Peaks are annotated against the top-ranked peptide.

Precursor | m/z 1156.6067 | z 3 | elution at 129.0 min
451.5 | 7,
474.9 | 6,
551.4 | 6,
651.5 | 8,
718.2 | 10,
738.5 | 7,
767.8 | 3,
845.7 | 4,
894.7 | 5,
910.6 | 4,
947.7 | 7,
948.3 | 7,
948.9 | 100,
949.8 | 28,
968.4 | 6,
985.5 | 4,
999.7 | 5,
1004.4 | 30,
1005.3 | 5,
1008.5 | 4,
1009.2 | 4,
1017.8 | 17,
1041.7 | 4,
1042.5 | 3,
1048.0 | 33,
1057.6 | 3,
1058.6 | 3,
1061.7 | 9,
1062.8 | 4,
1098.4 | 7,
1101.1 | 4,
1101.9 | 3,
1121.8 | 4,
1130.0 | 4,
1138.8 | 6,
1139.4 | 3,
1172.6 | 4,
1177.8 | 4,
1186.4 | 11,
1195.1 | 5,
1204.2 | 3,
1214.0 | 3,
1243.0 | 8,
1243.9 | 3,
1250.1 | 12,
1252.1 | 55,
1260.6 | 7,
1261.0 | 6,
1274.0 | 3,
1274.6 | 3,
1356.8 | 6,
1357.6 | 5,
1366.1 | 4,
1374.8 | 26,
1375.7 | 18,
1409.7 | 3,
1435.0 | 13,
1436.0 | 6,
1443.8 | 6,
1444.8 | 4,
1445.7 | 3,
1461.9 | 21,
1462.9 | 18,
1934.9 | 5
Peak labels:
451.5  y1
651.5  y3
738.5  y4
948.9  y6
1061.7  y7
1250.1  y9
1435.0  y11
718.2  y11(2+)
767.8  y12(2+)
1004.4  y16(2+)
1048.0  y17(2+)
1098.4  y18(2+)
551.4  b2
1057.6  b6
1172.6  b7
1374.8  b9
1461.9  b10
1934.9  b14
968.4  b14(2+)
1017.8  b15(2+)
1204.2  b19(2+)
1261.0  b20(2+)
1366.1  b22(2+)
1252.1  b20-18(2+)
949.8  y6 13C
1062.8  y7 13C
1375.7  b9 13C
1436.0  y11 13C
1462.9  b10 13C
Leading candidate: [+304.2071]-FVVEDYDTTSPNDFVGQSTLPLSSLK[+304.2071]
Est. probability: 0.99
Not ruled out: nothing close
PTMs: a TMTpro tag on the N-terminus and a TMTpro tag on K26
Elemental formula: C144[13C]14H245N31[15N]4O51
Theoretical neutral mass: 3466.8005 Da
Error: -0.6 ppm
Matched intensity: 74%
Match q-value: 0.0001
From protein: 1-phosphatidylinositol 4,5-bisphosphate phosphodiesterase delta-3 (Plcd3, Q8K2J0)
Protein's organism: Mus musculus
Order not fixed by the main ion series: F1-V2, V3-Y6, P11-F14, G16-Q17, S18-T19, P21-L22, S24-L25

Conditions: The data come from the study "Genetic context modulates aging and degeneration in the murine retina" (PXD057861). Organism of origin: Mus musculus. Digestion: trypsin. The instrument in this experiment was Orbitrap Eclipse; ions were fragmented by CID. Low-resolution MS/MS; allow 0.5 m/z on fragment masses.